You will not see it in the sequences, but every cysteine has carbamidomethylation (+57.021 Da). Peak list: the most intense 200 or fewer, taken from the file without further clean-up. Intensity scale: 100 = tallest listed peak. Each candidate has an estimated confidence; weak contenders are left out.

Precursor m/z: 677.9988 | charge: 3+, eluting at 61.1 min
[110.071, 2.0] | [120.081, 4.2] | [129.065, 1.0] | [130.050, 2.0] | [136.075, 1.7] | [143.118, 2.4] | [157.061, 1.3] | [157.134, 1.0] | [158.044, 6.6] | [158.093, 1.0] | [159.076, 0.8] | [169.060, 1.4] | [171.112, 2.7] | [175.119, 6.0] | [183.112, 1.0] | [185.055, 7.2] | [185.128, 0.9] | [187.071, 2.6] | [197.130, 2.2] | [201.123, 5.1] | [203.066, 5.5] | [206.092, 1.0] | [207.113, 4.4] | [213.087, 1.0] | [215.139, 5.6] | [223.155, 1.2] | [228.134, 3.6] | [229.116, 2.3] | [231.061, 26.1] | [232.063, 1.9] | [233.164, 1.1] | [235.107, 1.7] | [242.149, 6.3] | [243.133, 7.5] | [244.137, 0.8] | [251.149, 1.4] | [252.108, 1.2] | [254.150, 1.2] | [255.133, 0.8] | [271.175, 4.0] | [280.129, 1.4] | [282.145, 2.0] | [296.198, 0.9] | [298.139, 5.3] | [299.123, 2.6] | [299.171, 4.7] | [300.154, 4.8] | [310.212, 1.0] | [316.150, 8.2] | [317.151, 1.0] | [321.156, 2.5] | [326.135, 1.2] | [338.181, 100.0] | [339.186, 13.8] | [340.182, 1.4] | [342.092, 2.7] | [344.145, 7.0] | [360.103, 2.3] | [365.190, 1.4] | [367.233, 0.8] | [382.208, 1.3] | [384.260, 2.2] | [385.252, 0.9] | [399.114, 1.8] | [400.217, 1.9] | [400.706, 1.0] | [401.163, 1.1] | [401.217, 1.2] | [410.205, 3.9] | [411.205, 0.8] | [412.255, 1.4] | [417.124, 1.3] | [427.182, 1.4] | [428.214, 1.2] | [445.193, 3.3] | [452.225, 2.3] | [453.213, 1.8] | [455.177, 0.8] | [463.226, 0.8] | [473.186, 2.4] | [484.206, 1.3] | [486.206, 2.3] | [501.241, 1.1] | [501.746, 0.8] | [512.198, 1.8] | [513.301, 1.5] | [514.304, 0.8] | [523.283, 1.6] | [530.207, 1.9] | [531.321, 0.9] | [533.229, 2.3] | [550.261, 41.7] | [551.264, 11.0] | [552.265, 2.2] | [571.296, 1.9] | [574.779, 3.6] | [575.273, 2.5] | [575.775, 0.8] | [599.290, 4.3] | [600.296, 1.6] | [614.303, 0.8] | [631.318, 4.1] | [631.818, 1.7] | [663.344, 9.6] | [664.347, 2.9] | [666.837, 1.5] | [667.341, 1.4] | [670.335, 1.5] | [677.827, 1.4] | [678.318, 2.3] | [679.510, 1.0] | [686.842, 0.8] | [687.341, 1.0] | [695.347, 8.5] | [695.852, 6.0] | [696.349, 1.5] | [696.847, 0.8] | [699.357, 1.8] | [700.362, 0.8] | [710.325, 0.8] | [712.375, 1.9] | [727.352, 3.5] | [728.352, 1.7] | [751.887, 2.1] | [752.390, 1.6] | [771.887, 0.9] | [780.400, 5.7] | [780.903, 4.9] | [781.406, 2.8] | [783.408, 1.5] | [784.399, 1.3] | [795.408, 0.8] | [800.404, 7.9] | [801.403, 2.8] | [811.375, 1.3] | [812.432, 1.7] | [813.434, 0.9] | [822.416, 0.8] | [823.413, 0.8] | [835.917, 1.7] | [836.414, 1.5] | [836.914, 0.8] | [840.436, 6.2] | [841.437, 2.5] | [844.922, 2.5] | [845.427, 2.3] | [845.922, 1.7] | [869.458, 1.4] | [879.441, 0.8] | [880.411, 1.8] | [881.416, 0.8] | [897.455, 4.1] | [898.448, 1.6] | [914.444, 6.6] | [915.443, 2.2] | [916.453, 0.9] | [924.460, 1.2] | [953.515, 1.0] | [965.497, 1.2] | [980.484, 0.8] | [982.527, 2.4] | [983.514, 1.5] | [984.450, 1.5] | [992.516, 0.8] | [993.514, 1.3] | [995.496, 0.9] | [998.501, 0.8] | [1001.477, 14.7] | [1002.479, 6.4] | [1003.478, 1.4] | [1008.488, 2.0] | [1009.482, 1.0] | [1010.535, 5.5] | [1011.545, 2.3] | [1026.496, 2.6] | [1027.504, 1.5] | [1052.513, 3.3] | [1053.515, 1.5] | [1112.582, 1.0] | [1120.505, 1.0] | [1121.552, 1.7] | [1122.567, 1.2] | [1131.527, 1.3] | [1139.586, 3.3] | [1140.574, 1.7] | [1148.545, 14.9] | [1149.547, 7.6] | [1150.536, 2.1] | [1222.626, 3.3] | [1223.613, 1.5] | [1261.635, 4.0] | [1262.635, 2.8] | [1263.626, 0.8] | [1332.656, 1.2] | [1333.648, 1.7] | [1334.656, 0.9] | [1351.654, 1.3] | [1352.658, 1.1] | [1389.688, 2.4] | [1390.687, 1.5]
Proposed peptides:
- N(+0.98)DIEGLGALFSNHIPDYR: high, 98%
Chemical formula: C90H134N24O30; Theoretical neutral mass: 2030.9698 Da; Matched intensity: 72%; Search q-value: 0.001; Residues the ladder does not order: N1-D2
Fragment matches:
- 338.181: y2
- 550.261: y4
- 231.061: b2
- 1148.545: y9
- 1001.477: y8
- 339.186: y2 13C
- 551.264: y4 13C
- 663.344: y5
- 695.347: y12^2
- 316.150: a3
- 800.404: y6
- 1149.547: y9 13C
- 243.133: internal IE
- 344.145: b3
- 914.444: y7
- 1002.479: y8 13C
- 242.149: internal LGA
- 175.119: y1
- 695.852: y12^2 13C
- 780.400: y14^2
- 215.139: internal IE-CO
- 203.066: a2
- 201.123: internal DI-CO
- 780.903: y14^2 13C
- 300.154: internal IEG
- 299.171: internal GLGA
- 207.113: internal FS-CO
- 120.081: immonium F
- 631.318: y10^2
- 1261.635: y10
- 574.779: y9^2
- 228.134: internal GLG
- 445.193: a4
- 664.347: y5 13C
- 801.403: y6 13C
- 1262.635: y10 13C
- 781.406: y14^2 13C2
- 171.112: internal GL
- 187.071: internal EG
- 844.922: y15^2
- 321.156: y2-NH3
- 473.186: b4
- 1389.688: y12
- 143.118: internal GL-CO
- 486.206: internal FSNH
- 845.427: y15^2 13C
- 533.229: y4-NH3
- 452.225: internal SNHI
- 229.116: internal DI
- 915.443: y7 13C
- 552.265: y4 13C2
- 751.887: y13^2
- 110.071: immonium H
- 282.145: internal IEG-H2O
- 530.207: b5
- 232.063: b2 13C
- 453.213: y3
- 512.198: b5-H2O
- 1333.648: y11 13C
- 845.922: y15^2 13C2
- 136.075: immonium Y
- 235.107: internal FS
- 835.917: y15-H2O^2
- 631.818: y10^2 13C
- 752.390: y13^2 13C
- 666.837: y11^2
- 984.450: y8-NH3
- 696.349: y12^2 13C2
- 836.414: y15-H2O^2 13C
- 1390.687: y12 13C
- 251.149: internal HI
- 365.190: internal NHI
- 169.060: internal EG-H2O
- 667.341: y11^2 13C
- 1003.478: y8 13C2
- 1131.527: y9-NH3
- 223.155: internal HI-CO
- 1332.656: y11
- 326.135: b3-H2O
- 252.108: internal NH
- 501.241: y8^2
- 158.093: y1-NH3
- 157.134: internal AL-CO
- 213.087: internal PD
- 129.065: internal GA
- 317.151: a3 13C
- 400.706: y6^2
- 916.453: y7 13C2
- 771.887: y14-NH3^2
- 185.128: internal AL
- 1334.656: y11 13C2
- 501.746: y8^2 13C
- 159.076: internal EG-CO
- 696.847: y12^2 13C3
- 463.226: internal HIPD
- 455.177: b4-H2O
- 836.914: y15-H2O^2 13C2
- 244.137: internal IE 13C

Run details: Protein cleavage by trypsin. Data were collected with HCD fragmentation on Q Exactive.